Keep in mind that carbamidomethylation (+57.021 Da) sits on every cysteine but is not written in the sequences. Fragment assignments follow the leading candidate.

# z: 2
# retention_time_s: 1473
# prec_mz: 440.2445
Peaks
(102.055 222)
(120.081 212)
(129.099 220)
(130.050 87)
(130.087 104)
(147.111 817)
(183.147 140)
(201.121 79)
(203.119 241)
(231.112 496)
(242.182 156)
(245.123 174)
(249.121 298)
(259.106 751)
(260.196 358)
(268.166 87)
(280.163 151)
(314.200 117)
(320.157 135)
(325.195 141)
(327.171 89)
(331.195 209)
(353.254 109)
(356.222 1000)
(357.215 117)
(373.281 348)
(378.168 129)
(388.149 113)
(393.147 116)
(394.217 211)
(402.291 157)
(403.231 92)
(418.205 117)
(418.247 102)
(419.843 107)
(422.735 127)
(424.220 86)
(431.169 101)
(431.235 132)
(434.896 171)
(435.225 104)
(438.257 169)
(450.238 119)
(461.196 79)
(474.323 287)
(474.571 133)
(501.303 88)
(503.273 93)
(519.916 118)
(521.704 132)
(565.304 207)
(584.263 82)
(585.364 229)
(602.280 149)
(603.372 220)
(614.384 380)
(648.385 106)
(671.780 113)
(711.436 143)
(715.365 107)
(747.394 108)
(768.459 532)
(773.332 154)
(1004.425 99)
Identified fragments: y1 = 147.111 | y2 = 260.196 | y3 = 373.281 | y4 = 474.323 | y5 = 603.372 | y1-17 = 130.087 | y5-18 = 585.364 | b2-18 = 259.106 | b3-18 = 388.149 | b5-18 = 602.280 | b6-18 = 715.365 | a1 = 102.055 | a2 = 249.121 | a3 = 378.168 | precursor-18(2+) = 431.235 | imm(F) = 120.081
Putative IDs:
1. EFETLIK, near certain
Theoretical neutral mass: 878.4749 Da
Matched intensity: 36%
Protein match: Carboxypeptidase D (CPD, O75976)
Residues: 901-907
Residues whose order the peaks leave open: E1-F2

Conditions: Organism of origin: Homo sapiens. Proteomic effects of CRISPR/Cas9-mediated POR knockdown in the human hepatic cell line HepaRG were studied. Two independent POR knockdown lines were compared with a vector control line using label-free LC-MS/MS, with three biological replicates each. Experimental condition: strain: HepaRG; material: differentiated HepaRG cells; genotype: vector control. The digest was prepared with trypsin. Which instrument? 6550 iFunnel Q-TOF LC/MS.